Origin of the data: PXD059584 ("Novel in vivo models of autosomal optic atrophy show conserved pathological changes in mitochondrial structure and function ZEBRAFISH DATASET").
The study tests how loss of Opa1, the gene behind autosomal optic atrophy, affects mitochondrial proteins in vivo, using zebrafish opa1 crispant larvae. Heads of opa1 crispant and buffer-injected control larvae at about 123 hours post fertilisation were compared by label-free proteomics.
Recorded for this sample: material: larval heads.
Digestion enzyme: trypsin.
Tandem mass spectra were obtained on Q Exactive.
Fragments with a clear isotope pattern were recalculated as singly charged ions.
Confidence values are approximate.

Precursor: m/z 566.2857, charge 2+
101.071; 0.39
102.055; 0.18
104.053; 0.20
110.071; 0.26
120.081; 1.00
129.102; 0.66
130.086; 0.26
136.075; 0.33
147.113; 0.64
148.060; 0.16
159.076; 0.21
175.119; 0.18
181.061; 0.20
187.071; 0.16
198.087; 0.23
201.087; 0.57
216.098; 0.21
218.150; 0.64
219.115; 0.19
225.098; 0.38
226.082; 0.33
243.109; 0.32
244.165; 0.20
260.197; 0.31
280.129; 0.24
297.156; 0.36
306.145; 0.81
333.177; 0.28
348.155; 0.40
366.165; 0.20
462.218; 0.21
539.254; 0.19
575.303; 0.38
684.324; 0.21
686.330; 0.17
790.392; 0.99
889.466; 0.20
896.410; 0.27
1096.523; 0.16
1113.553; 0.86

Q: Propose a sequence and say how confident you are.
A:
- QNVSQLEDAK (99%)

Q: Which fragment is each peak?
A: 790.392 is y7 | 129.102 is y1-H2O | 147.113 is y1 | 218.150 is y2 | 101.071 is a1 | 225.098 is b2-H2O | 575.303 is y5 | 226.082 is b2-NH3 | 243.109 is b2 | 333.177 is y3 | 896.410 is b8-H2O | 130.086 is y1-NH3 | 198.087 is int. SQ-H2O | 216.098 is int. SQ | 159.076 is int. DA-CO | 462.218 is y4 | 889.466 is y8 | 539.254 is b5-H2O | 102.055 is immonium E | 686.330 is y6-NH3 | 187.071 is int. DA

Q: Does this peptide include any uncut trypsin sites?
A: None.

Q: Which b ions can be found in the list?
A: b2.

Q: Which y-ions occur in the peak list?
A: y1, y2, y3, y4, y5, y7 and y8.

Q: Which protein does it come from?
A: Kinectin 1 (ktn1, E7F049), residues 531 to 540.